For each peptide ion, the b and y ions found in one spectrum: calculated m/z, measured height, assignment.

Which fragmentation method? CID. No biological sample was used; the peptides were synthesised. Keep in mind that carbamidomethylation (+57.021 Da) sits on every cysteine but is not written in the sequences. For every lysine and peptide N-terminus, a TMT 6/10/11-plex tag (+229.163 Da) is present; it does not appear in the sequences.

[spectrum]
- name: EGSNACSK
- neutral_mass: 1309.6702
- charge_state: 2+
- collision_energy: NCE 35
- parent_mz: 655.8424
mass/charge  Height  assignment
359.213  48  b1
376.276  26  y1
416.234  15  b2
448.229  8  y6^2
463.308  42  y2
476.740  1  y7^2
503.266  16  b3
617.309  51  b4
623.338  88  y3
688.346  30  b5
694.376  39  y4
808.418  24  y5
848.377  23  b6
895.451  21  y6
935.409  21  b7
952.472  100  y7

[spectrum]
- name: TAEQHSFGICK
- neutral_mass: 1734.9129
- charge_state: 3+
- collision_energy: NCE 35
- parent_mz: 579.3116
mass/charge  Height  assignment
268.657  2  y2^2
325.199  1  y3^2
331.218  1  b1
353.710  2  y4^2
376.276  22  y1
398.711  38  b5^2
402.255  3  b2
427.244  7  y5^2
442.227  96  b6^2
470.760  5  y6^2
515.761  19  b7^2
531.298  43  b3
536.306  100  y2
539.289  13  y7^2
544.272  69  b8^2
600.814  34  b9^2
603.319  7  y8^2
649.390  24  y3
659.356  52  b4
680.829  12  b10^2
703.358  2  y10^2
706.412  85  y4
796.415  18  b5
853.480  52  y5
883.447  4  b6
940.512  24  y6

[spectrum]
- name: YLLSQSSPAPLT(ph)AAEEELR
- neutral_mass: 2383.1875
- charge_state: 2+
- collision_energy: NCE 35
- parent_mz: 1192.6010
mass/charge  Height  assignment
393.234  18  b1
417.246  6  y3
506.318  39  b2
546.288  28  y4
556.255  5  y9^2
604.782  10  y10^2
619.402  42  b3
640.300  6  y11^2
675.331  22  y5
706.434  25  b4
732.343  9  y13^2
746.368  35  y6
775.859  10  y14^2
817.405  100  y7
834.492  45  b5
839.888  10  y15^2
883.404  18  y16^2
921.524  63  b6
939.946  7  y17^2
996.488  8  y18^2
998.419  23  y8
1008.556  89  b7
1105.609  32  b8
1111.503  39  y9
1176.646  64  b9
1208.556  20  y10
1273.699  2  b10
1279.593  47  y11
1376.646  48  y12
1386.783  28  b11
1463.678  11  y13
1550.710  19  y14
1567.797  6  b12
1638.834  1  b13
1678.768  4  y15
1709.871  5  b14
1765.800  11  y16
1838.914  5  b15
1878.885  3  y17
1967.956  2  b16
1991.969  3  y18

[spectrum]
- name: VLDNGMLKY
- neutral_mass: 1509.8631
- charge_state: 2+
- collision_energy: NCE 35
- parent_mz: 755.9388
mass/charge  Height  assignment
329.239  17  b1
442.323  10  b2
477.768  1  y6^2
539.339  25  y2
557.350  72  b3
652.423  16  y3
665.402  100  b8^2
671.393  7  b4
728.414  21  b5
783.464  4  y4
840.485  10  y5
859.455  9  b6
954.528  66  y6
972.539  9  b7
1069.555  15  y7
1182.639  26  y8

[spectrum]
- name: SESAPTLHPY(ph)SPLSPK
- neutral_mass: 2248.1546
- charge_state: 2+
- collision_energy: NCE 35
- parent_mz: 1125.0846
mass/charge  Height  assignment
317.202  1  b1
376.276  12  y1
446.245  8  b2
473.328  46  y2
533.277  9  b3
560.361  21  y3
575.309  4  b9^2
599.310  4  y8^2
604.314  27  b4
673.445  1  y4
701.367  5  b5
724.381  4  y10^2
740.340  1  b11^2
770.497  23  y5
774.905  5  y11^2
802.414  12  b6
823.431  4  y12^2
845.408  4  b13^2
857.529  13  y6
858.950  9  y13^2
888.924  6  b14^2
902.466  7  y14^2
915.498  33  b7
937.450  7  b15^2
966.987  6  y15^2
1052.557  100  b8
1100.559  29  y7
1149.610  2  b9
1197.612  80  y8
1334.671  23  y9
1392.640  3  b10
1447.755  5  y10
1479.672  3  b11
1548.802  6  y11
1576.725  2  b12
1645.855  23  y12
1689.809  13  b13
1716.892  3  y13
1776.841  7  b14
1803.924  4  y14
1873.893  6  b15
1932.967  1  y15

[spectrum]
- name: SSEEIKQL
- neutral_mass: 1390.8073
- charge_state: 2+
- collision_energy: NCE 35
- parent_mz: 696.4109
mass/charge  Height  assignment
317.202  7  b1
404.234  5  b2
533.277  22  b3
538.313  2  y7^2
566.834  67  b6^2
617.418  39  y3
630.864  100  b7^2
662.319  35  b4
730.502  25  y4
775.404  18  b5
859.545  24  y5
988.588  9  y6
1075.620  19  y7
1132.661  3  b6

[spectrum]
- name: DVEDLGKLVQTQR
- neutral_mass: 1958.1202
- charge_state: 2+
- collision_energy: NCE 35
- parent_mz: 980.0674
mass/charge  Height  assignment
345.197  8  b1
404.225  3  y3
444.266  4  b2
532.284  6  y4
573.308  8  b3
579.861  2  y8^2
608.353  1  b7^2
631.352  5  y5
636.404  51  y9^2
664.895  2  b8^2
688.335  55  b4
693.917  11  y10^2
714.429  4  b9^2
744.436  9  y6
758.438  2  y11^2
778.458  5  b10^2
801.419  7  b5
807.972  100  y12^2
828.982  2  b11^2
858.441  2  b6
893.012  9  b12^2
1101.694  2  y7
1158.716  12  y8
1215.698  7  b7
1271.800  54  y9
1328.783  7  b8
1386.827  10  y10
1427.851  9  b9
1515.869  5  y11
1555.910  5  b10
1614.938  7  y12
1785.016  7  b12

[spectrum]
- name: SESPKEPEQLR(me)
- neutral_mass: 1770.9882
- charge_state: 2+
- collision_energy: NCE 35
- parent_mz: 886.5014
mass/charge  Height  assignment
302.219  2  y2
317.202  6  b1
430.277  21  y3
446.245  30  b2
494.297  3  b5^2
533.277  20  b3
559.320  13  y4
571.840  2  y7^2
607.345  2  b7^2
620.367  21  y8^2
656.373  100  y5
663.883  46  y9^2
671.866  18  b8^2
728.404  7  y10^2
735.896  32  b9^2
785.415  12  y6
792.438  25  b10^2
987.588  18  b5
1116.630  96  b6
1142.673  4  y7
1213.683  1  b7
1239.726  33  y8
1326.758  31  y9
1342.725  24  b8
1455.800  6  y10
1470.784  7  b9
1583.868  15  b10

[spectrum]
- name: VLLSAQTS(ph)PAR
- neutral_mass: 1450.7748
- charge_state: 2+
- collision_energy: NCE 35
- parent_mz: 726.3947
mass/charge  Height  assignment
329.239  25  b1
343.209  100  y3
370.160  1  y6^2
405.679  1  y7^2
442.323  29  b2
449.195  2  y8^2
505.737  4  y9^2
510.207  3  y4
555.407  37  b3
562.279  4  y10^2
611.255  16  y5
642.439  20  b4
713.476  12  b5
739.313  2  y6
810.351  9  y7
841.534  32  b6
897.383  24  y8
942.582  16  b7
1010.467  32  y9
1109.581  5  b8
1123.551  22  y10
1206.633  1  b9
1277.670  30  b10

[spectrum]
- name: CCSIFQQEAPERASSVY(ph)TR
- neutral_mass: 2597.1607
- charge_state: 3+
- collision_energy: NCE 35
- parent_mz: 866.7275
mass/charge  Height  assignment
276.167  4  y2
353.152  1  y5^2
390.201  8  b1
510.237  33  y8^2
519.196  24  y3
550.232  8  b2
574.758  10  y9^2
618.265  24  y4
623.285  24  y10^2
637.264  22  b3
658.803  100  y11^2
705.297  25  y5
723.325  8  y12^2
750.348  60  b4
787.354  2  y13^2
792.329  33  y6
851.383  8  y14^2
868.408  7  b12^2
897.416  31  b5
903.927  27  b13^2
924.917  10  y15^2
947.443  31  b14^2
981.459  11  y16^2
990.959  29  b15^2
1019.467  4  y8
1024.975  7  y17^2
1025.475  37  b6
1040.493  37  b16^2
1104.991  7  y18^2
1148.510  9  y9
1153.533  20  b7
1162.008  8  b17^2
1212.532  21  b18^2
1245.562  14  y10
1282.576  62  b8
1316.599  5  y11
1353.613  29  b9
1445.642  2  y12
1573.701  2  y13
1579.708  12  b11

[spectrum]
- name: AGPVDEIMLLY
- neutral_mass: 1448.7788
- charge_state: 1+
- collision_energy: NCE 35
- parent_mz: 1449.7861
mass/charge  Height  assignment
554.350  3  b4
669.377  30  b5
798.419  18  b6
911.504  24  b7
1042.544  43  b8
1149.586  1  y10
1155.628  87  b9
1268.712  100  b10

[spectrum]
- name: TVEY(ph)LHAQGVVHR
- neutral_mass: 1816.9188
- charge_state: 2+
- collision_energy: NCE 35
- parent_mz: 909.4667
mass/charge  Height  assignment
312.178  18  y2
331.218  23  b1
411.246  32  y3
430.286  36  b2
510.315  8  y4
559.329  65  b3
562.273  5  b7^2
567.336  61  y5
626.302  8  b8^2
630.306  9  y10^2
654.813  5  b9^2
695.395  71  y6
704.347  22  b10^2
744.361  10  y12^2
753.881  6  b11^2
766.432  100  y7
802.359  79  b4
822.411  38  b12^2
903.491  20  y8
915.443  18  b5
1016.575  39  y9
1052.502  59  b6
1123.539  48  b7
1251.597  44  b8
1259.604  43  y10
1308.619  24  b9
1388.647  19  y11
1407.687  42  b10
1487.715  22  y12
1506.755  30  b11
1643.814  27  b12

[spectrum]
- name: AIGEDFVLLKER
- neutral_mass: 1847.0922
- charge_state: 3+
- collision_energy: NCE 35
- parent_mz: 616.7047
mass/charge  Height  assignment
175.119  1  y1
301.207  6  b1
387.755  3  y4^2
414.291  5  b2
444.297  4  y5^2
471.313  3  b3
493.832  2  y6^2
567.366  100  y7^2
600.355  7  b4
624.879  5  y8^2
661.419  4  y3
689.401  1  y9^2
715.382  50  b5
717.911  10  y10^2
772.976  6  b10^2
774.503  20  y4
837.498  47  b11^2
862.451  12  b6
887.588  6  y5
961.519  7  b7
986.656  1  y6
1074.603  3  b8